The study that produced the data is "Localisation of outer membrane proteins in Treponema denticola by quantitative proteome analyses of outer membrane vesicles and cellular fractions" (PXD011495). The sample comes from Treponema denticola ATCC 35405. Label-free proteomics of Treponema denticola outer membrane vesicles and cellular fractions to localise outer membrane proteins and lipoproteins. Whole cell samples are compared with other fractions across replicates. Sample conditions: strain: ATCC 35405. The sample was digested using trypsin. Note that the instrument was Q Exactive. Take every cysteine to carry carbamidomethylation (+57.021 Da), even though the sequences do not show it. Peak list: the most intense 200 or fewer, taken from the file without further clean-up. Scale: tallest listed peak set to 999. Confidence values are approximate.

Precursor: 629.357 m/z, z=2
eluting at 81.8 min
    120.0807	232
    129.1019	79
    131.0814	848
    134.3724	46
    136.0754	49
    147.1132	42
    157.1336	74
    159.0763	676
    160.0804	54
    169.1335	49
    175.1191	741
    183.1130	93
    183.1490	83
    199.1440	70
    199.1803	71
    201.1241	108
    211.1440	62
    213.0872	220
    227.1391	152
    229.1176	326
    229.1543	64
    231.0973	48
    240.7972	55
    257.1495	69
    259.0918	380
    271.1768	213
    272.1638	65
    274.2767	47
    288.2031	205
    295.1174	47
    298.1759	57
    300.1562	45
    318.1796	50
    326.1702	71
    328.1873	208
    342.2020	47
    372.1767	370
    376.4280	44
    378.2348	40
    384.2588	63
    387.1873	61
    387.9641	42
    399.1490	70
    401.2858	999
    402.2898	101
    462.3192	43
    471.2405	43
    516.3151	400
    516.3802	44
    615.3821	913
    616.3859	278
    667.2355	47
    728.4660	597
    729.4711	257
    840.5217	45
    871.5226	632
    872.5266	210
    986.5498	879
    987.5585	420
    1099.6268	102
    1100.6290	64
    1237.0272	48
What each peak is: y_3+ at 401.29, y_5+ at 615.38, y_8+ at 986.55, a_2+ at 131.08, y_1+ at 175.12, b_2+ at 159.08, y_7+ at 871.52, y_6+ at 728.47, y_8+ 13C at 987.56, y_4+ at 516.32, int DE[Methyl] at 259.09, int LDE[Methyl] at 372.18, int LD at 229.12, y_5+ 13C at 616.39, y_6+ 13C at 729.47, y_2-NH3+ at 271.18, y_7+ 13C at 872.53, int IVD at 328.19, y_2+ at 288.20, int LD-CO at 201.12, y_9+ at 1099.63, y_3+ 13C at 402.29, int E[Methyl]I at 257.15, b_3+ at 272.16, int E[Methyl]I-CO at 229.15, y_9+ 13C at 1100.63, y_3-NH3+ at 384.26, b_4+ at 387.19, b_2+ 13C at 160.08, int DE[Methyl]-CO at 231.10, int DIL at 342.20, int ALD at 300.16
Putative peptide: SALDE[Methyl]IVDILR, fairly confident
Theoretical neutral mass: 1256.6976 Da; Intensity explained: 83%; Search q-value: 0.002; Protein's organism: Treponema denticola; Observed mass: 1256.699 Da